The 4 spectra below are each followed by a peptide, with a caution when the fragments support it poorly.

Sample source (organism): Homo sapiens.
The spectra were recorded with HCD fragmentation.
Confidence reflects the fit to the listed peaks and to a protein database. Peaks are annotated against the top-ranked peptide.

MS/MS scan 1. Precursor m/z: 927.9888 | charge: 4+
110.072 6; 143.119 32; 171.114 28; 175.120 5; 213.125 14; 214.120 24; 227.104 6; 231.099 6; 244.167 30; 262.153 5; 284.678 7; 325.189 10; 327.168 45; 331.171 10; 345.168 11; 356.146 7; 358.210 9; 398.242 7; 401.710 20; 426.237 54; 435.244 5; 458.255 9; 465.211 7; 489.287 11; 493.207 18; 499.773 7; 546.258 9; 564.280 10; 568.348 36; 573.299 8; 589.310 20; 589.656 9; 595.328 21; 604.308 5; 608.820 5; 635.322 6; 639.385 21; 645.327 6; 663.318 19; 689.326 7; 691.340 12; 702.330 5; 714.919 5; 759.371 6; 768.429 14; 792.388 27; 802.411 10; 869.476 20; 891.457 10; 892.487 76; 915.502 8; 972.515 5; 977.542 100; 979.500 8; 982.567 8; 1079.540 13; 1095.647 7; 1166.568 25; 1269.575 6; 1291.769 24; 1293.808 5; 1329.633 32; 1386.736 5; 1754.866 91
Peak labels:
110.072	imm H
143.119	int VA-CO
171.114	int VA
227.104	int PE
231.099	int TE
244.167	y2
284.678	y5 2+
325.189	int PLN
356.146	int PEE
358.210	y3
426.237	y8-H2O 2+
435.244	y8 2+
493.207	int PEEH
568.348	y5
595.328	y16 3+
639.385	y6
689.326	int PEEHPV
714.919	y13 2+
768.429	y7
869.476	y8
892.487	y16 2+
977.542	y18 2+
982.567	y9
1079.540	b8
1095.647	y10
1291.769	y12
Proposed sequence: EKIWHHTFYN[+0.9840]ELRVAPEEHPVLLTEAPLNPK
Conf.: fair
Other contenders: EKIWHHTFYNELRVAPEEHPVLLTEAPLNPK via the M+1 peak [speculative]
A deamidated peptide is hard to tell from a heavier isotope of the unmodified one.
Measured neutral mass: 3707.926 Da

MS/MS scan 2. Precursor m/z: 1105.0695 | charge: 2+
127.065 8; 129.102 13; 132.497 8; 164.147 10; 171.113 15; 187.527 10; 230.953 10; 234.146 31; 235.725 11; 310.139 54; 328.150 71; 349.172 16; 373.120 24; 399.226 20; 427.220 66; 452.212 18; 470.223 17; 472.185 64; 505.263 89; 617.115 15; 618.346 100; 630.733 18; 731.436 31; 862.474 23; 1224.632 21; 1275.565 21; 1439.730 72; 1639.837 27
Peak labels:
129.102	y1-H2O
171.113	int LG
234.146	y2
349.172	y3
505.263	y5
618.346	y6
731.436	y7
862.474	y8
1224.632	y11
1439.730	y14
1639.837	y16
Proposed sequence: [+42.0106]-ALTELSLGSAYQAMILGVDSK
Conf.: good
Other contenders: none close
Protein: Apolipoprotein B-100 (APOB, P04114) | Measured neutral mass: 2208.124 Da

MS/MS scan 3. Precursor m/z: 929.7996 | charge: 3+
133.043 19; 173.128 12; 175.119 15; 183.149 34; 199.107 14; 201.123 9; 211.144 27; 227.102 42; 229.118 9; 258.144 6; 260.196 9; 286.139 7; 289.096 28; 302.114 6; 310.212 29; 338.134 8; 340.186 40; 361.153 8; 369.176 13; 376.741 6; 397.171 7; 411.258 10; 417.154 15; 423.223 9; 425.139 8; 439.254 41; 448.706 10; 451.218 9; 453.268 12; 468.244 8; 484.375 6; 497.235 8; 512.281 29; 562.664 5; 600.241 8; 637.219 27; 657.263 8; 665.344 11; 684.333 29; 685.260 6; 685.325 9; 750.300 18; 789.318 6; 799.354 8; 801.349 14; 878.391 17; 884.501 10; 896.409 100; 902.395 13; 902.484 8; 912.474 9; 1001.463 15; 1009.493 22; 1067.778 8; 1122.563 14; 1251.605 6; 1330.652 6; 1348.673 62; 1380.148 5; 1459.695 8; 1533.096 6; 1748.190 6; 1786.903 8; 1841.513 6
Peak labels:
133.043	imm C(cam)
173.128	a2
183.149	int PI-CO
199.107	int EP-CO
201.123	b2
211.144	int PI
227.102	int EP
229.118	int VE
260.196	y2
286.139	int N[+0.9840]GI
289.096	int C[+57.0215]Q
310.212	int IVP
340.186	int PEI
361.153	b3
417.154	int C[+57.0215]QQ
425.139	int DGDH
439.254	int PIVE
448.706	y8 2+
453.268	int PEIL
512.281	y4
600.241	b5-NH3
637.219	int PDGDHD
665.344	int PIVEPE
684.333	y6
789.318	b7
799.354	y7
878.391	y8-H2O
896.409	y8
902.395	b8
1001.463	b9
1009.493	y9
1122.563	y10
1251.605	y11
1330.652	y12-H2O
1348.673	y12
1459.695	y13-H2O
1786.903	y16
Proposed sequence: SIC[+57.0215]QQN[+0.9840]GIVPIVEPEILPDGDHDLK
Conf.: fair
Other contenders: SIC[+57.0215]QQ[+0.9840]NGIVPIVEPEILPDGDHDLK [speculative]; SIC[+57.0215]Q[+0.9840]QNGIVPIVEPEILPDGDHDLK [speculative]
Too few site-determining ions to place the modification firmly.
Measured neutral mass: 2786.377 Da

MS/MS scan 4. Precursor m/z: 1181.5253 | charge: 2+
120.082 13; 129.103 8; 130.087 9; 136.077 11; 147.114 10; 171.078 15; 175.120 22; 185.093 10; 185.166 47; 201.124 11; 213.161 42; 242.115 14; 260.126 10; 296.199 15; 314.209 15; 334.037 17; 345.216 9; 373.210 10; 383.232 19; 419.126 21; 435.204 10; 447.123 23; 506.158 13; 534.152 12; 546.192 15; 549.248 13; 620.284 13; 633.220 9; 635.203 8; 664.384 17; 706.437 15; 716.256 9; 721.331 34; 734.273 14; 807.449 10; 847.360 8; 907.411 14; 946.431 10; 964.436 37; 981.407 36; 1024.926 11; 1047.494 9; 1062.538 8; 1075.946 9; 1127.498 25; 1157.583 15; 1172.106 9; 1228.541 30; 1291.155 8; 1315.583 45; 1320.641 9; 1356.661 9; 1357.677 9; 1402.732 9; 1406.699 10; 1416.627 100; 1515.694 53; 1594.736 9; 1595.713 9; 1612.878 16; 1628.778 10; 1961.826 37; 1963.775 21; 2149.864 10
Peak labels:
136.077	imm Y
175.120	y1
185.093	int SP
185.166	int IV-CO
201.124	int VT
213.161	int IV
296.199	int IVT-H2O
314.209	int IVT
435.204	y3
549.248	y4
620.284	y5
716.256	b6-H2O
721.331	y6
907.411	y7
946.431	y8-H2O
964.436	y8
1127.498	y9
1228.541	y10
1315.583	y11
1416.627	y12
1515.694	y13
1628.778	y14
Proposed sequence: [+43.0058]-VSSPC[+57.0215]C[+57.0215]IVTSTYGWTANMER
Conf.: firm
Other contenders: none close
Protein: Heat shock protein HSP 90-beta (HSP90AB1, P08238) | Measured neutral mass: 2361.036 Da